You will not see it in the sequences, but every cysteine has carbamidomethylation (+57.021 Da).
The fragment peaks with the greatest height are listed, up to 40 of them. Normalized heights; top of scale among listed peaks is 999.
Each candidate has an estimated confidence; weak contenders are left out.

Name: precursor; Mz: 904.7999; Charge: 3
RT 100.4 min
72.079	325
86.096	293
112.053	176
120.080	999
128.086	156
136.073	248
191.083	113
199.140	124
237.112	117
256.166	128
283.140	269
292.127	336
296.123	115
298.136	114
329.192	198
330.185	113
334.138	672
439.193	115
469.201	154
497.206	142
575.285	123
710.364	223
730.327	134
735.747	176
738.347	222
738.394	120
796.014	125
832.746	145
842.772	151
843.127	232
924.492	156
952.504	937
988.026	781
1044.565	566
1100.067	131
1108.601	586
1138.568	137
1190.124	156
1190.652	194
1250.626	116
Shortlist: {"ADFYQLAGVVAVEVTGGPEVPFHPGR": "90%"}
Formula: C125H186N32O36 | Calculated mass: 2711.3708 Da | Error: +2.6 ppm | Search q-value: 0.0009 | From protein: L-ascorbate peroxidase (APX, A0A2P1EDR3) | Observed mass: 2711.378 Da | Termini: one end was not made by the enzyme | Residues whose order the peaks leave open: A1-D2, G8-V14, G16-V20, P21-H23, P24-R26
Fragment annotation:
- 329.192: y3+
- 710.364: y6+
- 575.285: y11++
- 1250.626: y12+
- 952.504: y19++
- 988.026: y20++
- 1044.565: y21++
- 1108.601: y22++
- 1190.124: y23++
- 842.772: y24+++
- 334.138: b3+
- 497.206: b4+
- 738.347: b6+
- 1100.067: y22-NH3++
- 256.166: internal GVV
- 292.127: internal YQ
- 72.079: imm V
- 86.096: imm L/I
- 120.080: imm F
- 136.073: imm Y

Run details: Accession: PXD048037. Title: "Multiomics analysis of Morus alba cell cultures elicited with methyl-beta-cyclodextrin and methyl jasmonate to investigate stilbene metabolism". In terms of species, the sample is from Morus alba. Sample conditions: material: suspension culture cells; extract: total protein, phenol extraction, tryptic digest. Digestion was done with trypsin. Peptides were fragmented with CID and the spectra were recorded on 6550 iFunnel Q-TOF LC/MS.